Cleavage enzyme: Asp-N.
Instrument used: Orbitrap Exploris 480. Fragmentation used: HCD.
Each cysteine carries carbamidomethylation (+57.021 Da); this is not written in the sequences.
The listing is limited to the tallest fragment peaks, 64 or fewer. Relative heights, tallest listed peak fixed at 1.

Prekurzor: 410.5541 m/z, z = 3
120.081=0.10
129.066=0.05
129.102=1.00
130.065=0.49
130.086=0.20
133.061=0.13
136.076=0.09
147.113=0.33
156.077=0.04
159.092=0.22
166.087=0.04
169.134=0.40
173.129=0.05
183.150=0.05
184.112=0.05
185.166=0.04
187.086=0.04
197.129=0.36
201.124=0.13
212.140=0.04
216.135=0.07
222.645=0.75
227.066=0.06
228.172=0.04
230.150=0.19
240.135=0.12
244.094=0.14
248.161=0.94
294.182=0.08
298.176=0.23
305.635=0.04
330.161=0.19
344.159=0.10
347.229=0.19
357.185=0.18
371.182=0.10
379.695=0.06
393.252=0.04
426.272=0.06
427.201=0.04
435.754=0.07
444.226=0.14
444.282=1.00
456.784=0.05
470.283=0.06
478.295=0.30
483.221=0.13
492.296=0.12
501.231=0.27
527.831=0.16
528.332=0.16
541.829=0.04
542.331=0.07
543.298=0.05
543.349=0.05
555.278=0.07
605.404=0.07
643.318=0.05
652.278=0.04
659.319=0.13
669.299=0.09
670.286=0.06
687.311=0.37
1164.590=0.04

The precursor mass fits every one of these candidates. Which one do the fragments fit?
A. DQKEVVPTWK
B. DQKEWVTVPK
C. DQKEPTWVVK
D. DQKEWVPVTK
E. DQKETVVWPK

DQKEWVPVTK, choice D. Tally of matched b and y ions: 3 for A, 8 for B, 4 for C, 10 for D and 3 for E.

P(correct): 0.99
Marked peaks: 129.102: y1-H2O | 130.086: y1-NH3 | 147.113: y1 | 159.092: immonium W | 169.134: VP-CO internal | 173.129: VT-CO internal | 197.129: VP internal | 201.124: VT internal | 222.645: y4++ | 227.066: b2-NH3 | 230.150: y2-H2O | 244.094: b2 | 248.161: y2 | 298.176: PVT internal | 344.159: b5++ | 347.229: y3 | 426.272: y4-H2O | 444.226: KEW internal | 444.282: y4 | 483.221: b4-H2O | 501.231: b4 | 543.349: y5 | 659.319: a5 | 669.299: b5-H2O | 670.286: b5-NH3 | 687.311: b5